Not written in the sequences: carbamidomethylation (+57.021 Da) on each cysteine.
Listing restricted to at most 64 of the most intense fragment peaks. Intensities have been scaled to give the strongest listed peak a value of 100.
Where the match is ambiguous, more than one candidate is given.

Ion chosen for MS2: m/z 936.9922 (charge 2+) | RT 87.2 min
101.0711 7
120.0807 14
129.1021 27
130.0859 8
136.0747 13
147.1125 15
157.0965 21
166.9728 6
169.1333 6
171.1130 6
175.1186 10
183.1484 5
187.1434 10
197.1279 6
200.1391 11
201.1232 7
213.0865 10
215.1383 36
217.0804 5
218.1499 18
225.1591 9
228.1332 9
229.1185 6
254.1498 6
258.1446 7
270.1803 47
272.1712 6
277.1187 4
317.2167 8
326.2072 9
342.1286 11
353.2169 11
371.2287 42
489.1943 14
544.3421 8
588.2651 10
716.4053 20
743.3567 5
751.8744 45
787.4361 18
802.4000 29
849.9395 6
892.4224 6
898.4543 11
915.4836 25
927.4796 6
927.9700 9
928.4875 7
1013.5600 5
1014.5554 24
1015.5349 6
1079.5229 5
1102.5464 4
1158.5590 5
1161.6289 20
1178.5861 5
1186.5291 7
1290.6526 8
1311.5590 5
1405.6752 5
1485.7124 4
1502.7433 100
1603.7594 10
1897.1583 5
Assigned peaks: y(1) at 147.1125 | y(2) at 218.1499 | y(3) at 317.2167 | y(5) at 544.3421 | y(8) at 787.4361 | y(9) at 915.4836 | y(10) at 1014.5554 | y(11) at 1161.6289 | y(12) at 1290.6526 | y(13) at 1405.6752 | y(14) at 1502.7433 | y(14)++ at 751.8744 | y(15)++ at 802.4000 | b(2) at 157.0965 | b(3) at 270.1803 | b(4) at 371.2287 | y(1)-NH3 at 130.0859 | y(2)-H2O at 200.1391 | y(2)-NH3 at 201.1232 | y(9)-NH3 at 898.4543 | y(14)-NH3 at 1485.7124 | y(14)-NH3++ at 743.3567 | y(16)-H2O++ at 849.9395 | b(4)-H2O at 353.2169 | a(2) at 129.1021 | parent-H2O++ at 927.9700 | parent-NH3++ at 928.4875 | int(VA) at 171.1130 | int(LT-CO) at 187.1434 | int(LT-H2O) at 197.1279 | int(PD) at 213.0865 | int(LT) at 215.1383 | int(VQ) at 228.1332 | int(EF) at 277.1187 | int(PDE) at 342.1286 | int(PDEF) at 489.1943 | int(PDEFV) at 588.2651 | imm Q at 101.0711 | imm F at 120.0807
Peptide matches: {"GVLTPDEFVQAGDNLVAK": "very high"}
Modified residues: none
Calculated mass: 1871.9629 Da
Precursor error: +3.7 ppm
Backbone bonds with an ion: 13 of 17
Precursor neutral mass: 1871.970 Da
Residues the ladder does not order: G1-V2, A11-D13, N14-L15

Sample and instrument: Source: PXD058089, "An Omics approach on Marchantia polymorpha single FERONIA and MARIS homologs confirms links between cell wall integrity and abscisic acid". The sample analysed here came from Marchantia polymorpha. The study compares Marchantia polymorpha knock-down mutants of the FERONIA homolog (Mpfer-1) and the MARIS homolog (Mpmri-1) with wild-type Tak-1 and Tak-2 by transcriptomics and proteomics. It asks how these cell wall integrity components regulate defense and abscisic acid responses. The sample: run type: fraction series; material: thallus with rhizoids; pooled conditions: Tak-1, Tak-2, Mpfer-1, Mpmri-1; extract: strong cation exchange fractionation; fraction: SCX fraction 6. Cleavage enzyme: trypsin. MS2 spectra: HCD, acquired on Q Exactive Plus.